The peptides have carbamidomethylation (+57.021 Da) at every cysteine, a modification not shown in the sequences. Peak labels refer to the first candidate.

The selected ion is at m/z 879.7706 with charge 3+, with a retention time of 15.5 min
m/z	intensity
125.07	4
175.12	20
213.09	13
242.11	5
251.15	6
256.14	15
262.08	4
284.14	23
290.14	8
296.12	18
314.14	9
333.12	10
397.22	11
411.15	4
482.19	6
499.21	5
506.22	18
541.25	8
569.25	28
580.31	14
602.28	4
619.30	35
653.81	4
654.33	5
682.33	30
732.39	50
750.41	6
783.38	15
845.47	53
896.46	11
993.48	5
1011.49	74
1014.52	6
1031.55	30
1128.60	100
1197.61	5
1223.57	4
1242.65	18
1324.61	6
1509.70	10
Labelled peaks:
- y9+, 1128.60
- b9+, 1011.49
- y7+, 845.47
- y6+, 732.39
- y5+, 619.30
- y8+, 1031.55
- b6+, 682.33
- b5+, 569.25
- int. PW, 284.14
- y1+, 175.12
- y4+, 506.22
- int. PDT-H2O, 296.12
- y10+, 1242.65
- b7+, 783.38
- int. PW-CO, 256.14
- int. DP, 213.09
- b8+, 896.46
- int. PWL, 397.22
- b3+, 333.12
- b14+, 1509.70
- int. PDT, 314.14
- y2+, 290.14
- a5+, 541.25
- y8-NH3+, 1014.52
- b12+, 1324.61
- int. HI, 251.15
- int. PDTAN, 499.21
- b9-H2O+, 993.48
- b2+, 262.08
- y5-NH3+, 602.28
- b12-H2O++, 653.81
- b11+, 1223.57
Best candidate: TCAVHITLDPDTANPWLILSEDR
P(correct): 0.99
Not ruled out: none close
Modified residues: only the fixed ones | Elemental formula: C115H181N31O38S | Intensity explained: 93% | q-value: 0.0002 | Precursor neutral mass: 2636.290 Da

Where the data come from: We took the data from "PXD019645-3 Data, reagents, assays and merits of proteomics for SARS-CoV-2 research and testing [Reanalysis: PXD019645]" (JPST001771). Recorded for this sample: material: cells. Digested with trypsin. The instrument was Orbitrap Fusion Lumos.